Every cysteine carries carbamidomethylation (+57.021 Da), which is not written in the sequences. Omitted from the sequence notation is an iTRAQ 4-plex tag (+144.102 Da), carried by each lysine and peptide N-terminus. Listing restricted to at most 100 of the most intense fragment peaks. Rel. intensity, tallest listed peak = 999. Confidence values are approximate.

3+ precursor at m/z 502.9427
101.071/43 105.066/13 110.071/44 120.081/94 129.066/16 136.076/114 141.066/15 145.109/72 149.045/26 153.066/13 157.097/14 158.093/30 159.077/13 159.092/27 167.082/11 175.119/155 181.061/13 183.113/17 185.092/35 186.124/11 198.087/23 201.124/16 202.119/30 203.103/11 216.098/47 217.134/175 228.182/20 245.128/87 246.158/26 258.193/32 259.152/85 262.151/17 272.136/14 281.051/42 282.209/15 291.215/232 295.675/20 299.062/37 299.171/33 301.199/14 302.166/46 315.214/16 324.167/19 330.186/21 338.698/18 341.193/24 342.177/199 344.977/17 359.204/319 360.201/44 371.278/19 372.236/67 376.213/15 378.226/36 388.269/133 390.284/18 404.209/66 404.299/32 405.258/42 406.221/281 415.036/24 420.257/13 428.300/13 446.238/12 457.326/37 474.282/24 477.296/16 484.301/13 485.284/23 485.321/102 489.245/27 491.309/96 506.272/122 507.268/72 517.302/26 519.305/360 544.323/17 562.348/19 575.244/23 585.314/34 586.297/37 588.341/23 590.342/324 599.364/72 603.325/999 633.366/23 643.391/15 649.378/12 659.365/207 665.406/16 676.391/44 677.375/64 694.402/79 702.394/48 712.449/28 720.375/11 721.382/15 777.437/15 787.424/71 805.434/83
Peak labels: 175.119 = y1; 262.151 = y2; 359.204 = y3; 506.272 = y4; 603.325 = y5; 302.166 = y5 2+; 702.394 = y6; 259.152 = b1; 406.221 = b2; 519.305 = b3; 590.342 = b4; 677.375 = b5; 805.434 = b6; 158.093 = y1-NH3; 341.193 = y3-H2O; 342.177 = y3-NH3; 489.245 = y4-NH3; 585.314 = y5-H2O; 586.297 = y5-NH3; 659.365 = b5-H2O; 787.424 = b6-H2O; 378.226 = a2; 491.309 = a3; 562.348 = a4; 649.378 = a5; 777.437 = a6; 141.066 = int AS-H2O; 157.097 = int PS-CO; 159.077 = int AS; 167.082 = int PS-H2O; 185.092 = int PS; 198.087 = int SQ-H2O; 216.098 = int SQ; 217.134 = int PF-CO; 245.128 = int PF; 101.071 = imm(Q); 120.081 = imm(F); 145.109 = whole tag
Rank 1: NFLASQVPFPSR
Confidence: 99%
Modifications: only the fixed ones
Precursor mass error: -3.3 ppm
Intensity explained: 67%
Bond coverage: 11 of 11
Protein match: 3-hydroxyacyl-CoA dehydrogenase type-2 (Hsd17b10, O08756)
Position in protein: 215-226
Observed mass: 1505.806 Da
Order not fixed by the main ion series: none

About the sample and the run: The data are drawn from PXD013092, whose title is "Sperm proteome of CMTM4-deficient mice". The sample was prepared from Mus musculus. Conditions of this sample: material: sperm; itraq mix: Cmtm4 knockout and wild type. Protease used: trypsin. These spectra were measured on Q Exactive.